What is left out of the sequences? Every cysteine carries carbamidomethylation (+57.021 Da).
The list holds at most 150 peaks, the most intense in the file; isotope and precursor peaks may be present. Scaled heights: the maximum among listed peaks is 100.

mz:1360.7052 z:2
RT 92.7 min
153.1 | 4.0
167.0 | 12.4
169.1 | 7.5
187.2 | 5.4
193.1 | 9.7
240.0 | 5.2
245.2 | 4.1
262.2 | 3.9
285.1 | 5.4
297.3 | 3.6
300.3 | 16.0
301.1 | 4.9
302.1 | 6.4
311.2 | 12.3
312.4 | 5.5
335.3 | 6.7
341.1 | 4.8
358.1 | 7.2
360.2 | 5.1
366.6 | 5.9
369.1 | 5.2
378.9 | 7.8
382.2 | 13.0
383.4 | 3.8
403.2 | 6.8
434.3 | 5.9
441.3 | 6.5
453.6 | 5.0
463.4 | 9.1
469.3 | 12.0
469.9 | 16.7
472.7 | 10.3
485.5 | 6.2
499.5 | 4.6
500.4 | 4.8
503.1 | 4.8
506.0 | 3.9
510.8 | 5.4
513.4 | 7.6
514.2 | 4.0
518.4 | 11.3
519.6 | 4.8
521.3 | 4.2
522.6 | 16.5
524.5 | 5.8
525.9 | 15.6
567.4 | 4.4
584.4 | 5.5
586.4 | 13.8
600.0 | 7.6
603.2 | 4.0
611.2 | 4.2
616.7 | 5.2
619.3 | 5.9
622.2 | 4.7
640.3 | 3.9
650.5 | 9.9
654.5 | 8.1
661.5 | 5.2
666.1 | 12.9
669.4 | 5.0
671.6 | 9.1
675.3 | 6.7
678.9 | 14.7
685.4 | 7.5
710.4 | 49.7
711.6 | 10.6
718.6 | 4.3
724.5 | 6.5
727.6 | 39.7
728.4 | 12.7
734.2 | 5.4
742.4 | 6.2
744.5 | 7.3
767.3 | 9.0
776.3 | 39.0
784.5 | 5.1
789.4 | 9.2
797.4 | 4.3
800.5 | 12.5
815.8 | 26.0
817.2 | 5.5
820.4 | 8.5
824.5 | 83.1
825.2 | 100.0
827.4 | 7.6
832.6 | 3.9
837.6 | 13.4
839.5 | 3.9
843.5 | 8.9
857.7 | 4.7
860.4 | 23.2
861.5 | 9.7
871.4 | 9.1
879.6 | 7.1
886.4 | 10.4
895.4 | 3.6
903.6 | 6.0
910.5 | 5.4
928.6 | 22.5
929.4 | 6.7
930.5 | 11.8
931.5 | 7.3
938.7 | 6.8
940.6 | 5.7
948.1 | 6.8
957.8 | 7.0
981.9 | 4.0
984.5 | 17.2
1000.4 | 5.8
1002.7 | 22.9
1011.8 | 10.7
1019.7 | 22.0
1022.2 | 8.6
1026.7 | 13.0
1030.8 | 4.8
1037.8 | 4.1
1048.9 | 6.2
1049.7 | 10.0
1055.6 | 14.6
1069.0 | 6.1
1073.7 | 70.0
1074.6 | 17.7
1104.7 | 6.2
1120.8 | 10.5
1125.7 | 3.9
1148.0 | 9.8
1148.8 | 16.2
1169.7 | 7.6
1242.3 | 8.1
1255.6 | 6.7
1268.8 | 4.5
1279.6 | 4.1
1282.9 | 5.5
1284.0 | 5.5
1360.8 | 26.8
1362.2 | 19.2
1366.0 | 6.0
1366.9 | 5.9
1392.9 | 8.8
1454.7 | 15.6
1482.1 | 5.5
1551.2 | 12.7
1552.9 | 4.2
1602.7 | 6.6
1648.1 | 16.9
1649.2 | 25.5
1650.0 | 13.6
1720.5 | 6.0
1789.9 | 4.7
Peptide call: MASDESPAAAAAPPPPPLPELPPIVER [90%]
Calculated monoisotopic mass: 2719.3891 Da; Explained intensity: 29%; Backbone bonds with an ion: 8 of 26; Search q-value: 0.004
Fragment matches:
824.5 y15++
1073.7 b12
710.4 y6
727.6 y13++
776.3 y14++
860.4 b9
1002.7 b11
1074.6 b12 isotope
984.5 b11-H2O
1648.1 y15
1055.6 b12-H2O
1551.2 y14
711.6 y6 isotope
1049.7 y9
861.5 b9 isotope
789.4 b8
767.3 y14-H2O++
903.6 a10
499.5 y4-NH3
832.6 a9
262.2 a3

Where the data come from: Material from Methylorubrum extorquens PA1 was analysed. Sample conditions: strain: PA1; material: bacterial cells. Protease used: trypsin. The mass spectrometer used was Orbitrap Fusion, with HCD as the fragmentation method. Fragment masses are of low resolution, good to about 0.5 m/z.